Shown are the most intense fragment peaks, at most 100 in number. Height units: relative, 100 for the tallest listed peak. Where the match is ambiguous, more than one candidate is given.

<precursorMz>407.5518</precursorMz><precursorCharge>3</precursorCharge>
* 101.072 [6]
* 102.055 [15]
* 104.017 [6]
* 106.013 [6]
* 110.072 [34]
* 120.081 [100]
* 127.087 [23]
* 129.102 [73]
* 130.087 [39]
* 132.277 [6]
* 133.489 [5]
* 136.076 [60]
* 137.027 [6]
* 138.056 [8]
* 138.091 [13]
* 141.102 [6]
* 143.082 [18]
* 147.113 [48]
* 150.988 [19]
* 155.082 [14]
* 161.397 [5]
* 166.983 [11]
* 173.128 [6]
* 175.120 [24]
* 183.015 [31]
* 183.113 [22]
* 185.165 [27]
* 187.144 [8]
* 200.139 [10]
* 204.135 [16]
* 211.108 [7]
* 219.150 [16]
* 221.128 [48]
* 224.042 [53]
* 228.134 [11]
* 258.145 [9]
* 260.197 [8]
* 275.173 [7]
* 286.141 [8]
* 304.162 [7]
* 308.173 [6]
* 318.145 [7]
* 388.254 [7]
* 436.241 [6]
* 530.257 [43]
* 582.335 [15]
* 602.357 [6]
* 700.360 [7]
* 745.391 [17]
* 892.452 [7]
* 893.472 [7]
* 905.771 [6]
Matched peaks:
imm(F)	120.081
y1-18	129.102
imm(Y)	136.076
y1	147.113
y1-17	130.087
imm(H)	110.072
y6	745.391
y5	582.335
y2(2+)	138.091
b2	228.134
a2	200.139
y2-17	258.145
y3	388.254
y2	275.173
b2-17	211.108
y7	892.452
internal GHL	308.173
imm(Q)	101.072
Match: LNTFYGHLQK
Estimated confidence: 99%
PTMs: none
Chemical formula: C57H85N15O15
Precursor error: -1.1 ppm
Intensity explained: 48%
Bonds covered: 7 of 9
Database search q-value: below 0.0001

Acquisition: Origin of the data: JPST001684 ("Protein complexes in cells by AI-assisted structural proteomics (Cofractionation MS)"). organism=Bacillus subtilis subsp. subtilis str. 168. Conditions of this sample: strain: 168. Protein digestion was performed with trypsin. MS instrument: Q Exactive.